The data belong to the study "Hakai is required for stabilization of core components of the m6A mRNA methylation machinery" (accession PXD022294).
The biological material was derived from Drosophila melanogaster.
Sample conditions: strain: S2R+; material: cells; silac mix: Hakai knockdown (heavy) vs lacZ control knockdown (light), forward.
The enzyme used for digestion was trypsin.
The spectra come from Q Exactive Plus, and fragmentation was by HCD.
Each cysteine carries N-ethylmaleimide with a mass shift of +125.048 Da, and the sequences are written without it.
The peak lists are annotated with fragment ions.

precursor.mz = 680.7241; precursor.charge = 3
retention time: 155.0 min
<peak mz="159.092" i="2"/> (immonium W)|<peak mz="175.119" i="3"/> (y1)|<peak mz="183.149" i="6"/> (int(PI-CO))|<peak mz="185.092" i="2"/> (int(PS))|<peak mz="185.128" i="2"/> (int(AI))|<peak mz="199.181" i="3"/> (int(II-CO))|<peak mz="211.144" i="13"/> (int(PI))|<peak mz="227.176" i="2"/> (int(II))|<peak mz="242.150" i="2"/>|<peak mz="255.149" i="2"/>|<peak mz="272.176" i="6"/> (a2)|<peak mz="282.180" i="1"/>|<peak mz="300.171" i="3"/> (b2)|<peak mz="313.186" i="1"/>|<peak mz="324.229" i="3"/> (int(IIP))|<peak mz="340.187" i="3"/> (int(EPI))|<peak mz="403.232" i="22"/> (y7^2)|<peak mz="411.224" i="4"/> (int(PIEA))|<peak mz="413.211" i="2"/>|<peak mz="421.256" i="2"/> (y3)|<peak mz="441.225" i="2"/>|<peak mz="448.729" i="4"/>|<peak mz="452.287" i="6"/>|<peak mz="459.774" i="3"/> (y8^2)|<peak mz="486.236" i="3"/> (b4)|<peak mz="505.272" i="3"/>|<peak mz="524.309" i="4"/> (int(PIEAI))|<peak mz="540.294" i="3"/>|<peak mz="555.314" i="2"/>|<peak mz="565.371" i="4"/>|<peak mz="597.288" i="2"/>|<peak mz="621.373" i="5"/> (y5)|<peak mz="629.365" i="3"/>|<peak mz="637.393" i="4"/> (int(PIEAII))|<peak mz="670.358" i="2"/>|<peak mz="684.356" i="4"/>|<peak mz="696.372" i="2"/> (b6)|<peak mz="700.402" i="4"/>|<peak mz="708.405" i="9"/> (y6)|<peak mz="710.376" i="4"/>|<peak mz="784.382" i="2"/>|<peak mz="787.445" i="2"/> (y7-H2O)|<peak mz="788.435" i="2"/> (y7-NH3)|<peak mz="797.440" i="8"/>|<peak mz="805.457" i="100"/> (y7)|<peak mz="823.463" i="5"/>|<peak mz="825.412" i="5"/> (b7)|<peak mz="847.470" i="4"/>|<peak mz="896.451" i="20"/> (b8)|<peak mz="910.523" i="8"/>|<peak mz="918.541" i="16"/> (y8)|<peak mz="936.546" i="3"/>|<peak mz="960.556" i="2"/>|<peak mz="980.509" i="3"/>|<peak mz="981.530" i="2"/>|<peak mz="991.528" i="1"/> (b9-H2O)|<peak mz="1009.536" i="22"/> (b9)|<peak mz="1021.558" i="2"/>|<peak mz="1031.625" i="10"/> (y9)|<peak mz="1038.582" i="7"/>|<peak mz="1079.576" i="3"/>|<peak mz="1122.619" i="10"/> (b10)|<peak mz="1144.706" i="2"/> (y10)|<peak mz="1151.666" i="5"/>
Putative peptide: WLGEPIEAIIIPSSLFVR
Conf.: firm, 99%
Runners-up: none in contention
Chemical formula: C98H154N22O25 | Calculated mass: 2039.1455 Da | Precursor error: +2.4 ppm | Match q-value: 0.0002 | Observed mass: 2039.150 Da